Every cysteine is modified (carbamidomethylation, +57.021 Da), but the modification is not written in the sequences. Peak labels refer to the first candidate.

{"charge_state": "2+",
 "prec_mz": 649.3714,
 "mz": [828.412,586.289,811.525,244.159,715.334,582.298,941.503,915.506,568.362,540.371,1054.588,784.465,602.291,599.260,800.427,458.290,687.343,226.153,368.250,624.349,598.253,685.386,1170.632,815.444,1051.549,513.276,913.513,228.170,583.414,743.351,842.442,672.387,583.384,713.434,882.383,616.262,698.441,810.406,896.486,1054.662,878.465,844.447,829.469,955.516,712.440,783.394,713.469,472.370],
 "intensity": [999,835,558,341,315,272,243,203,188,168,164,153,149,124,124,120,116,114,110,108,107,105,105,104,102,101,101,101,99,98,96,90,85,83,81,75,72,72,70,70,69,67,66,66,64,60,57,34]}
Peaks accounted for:
583.41	y5
715.33	b6
828.41	b7 +L
941.50	b8 +L
1054.59	b9 +L
226.15	y2-18
810.41	b7-18
687.34	a6
800.43	a7
913.51	a8
Ranked matches:
1. QFQVDPLLLPK (70%)
Neutral mass: 1296.728 Da

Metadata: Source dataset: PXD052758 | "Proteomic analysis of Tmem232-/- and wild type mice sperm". Taxon: Mus musculus. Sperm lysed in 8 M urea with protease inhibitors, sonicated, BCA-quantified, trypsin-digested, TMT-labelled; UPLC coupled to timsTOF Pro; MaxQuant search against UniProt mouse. Recorded for this sample: material: sperm from caudal epididymis; time: 8 weeks old; multiplexed genotypes: Tmem232 knockout and wild type. For digestion, trypsin was used. Acquisition was done on timsTOF Pro. Charge deconvolution was applied to those fragments whose charge was readable.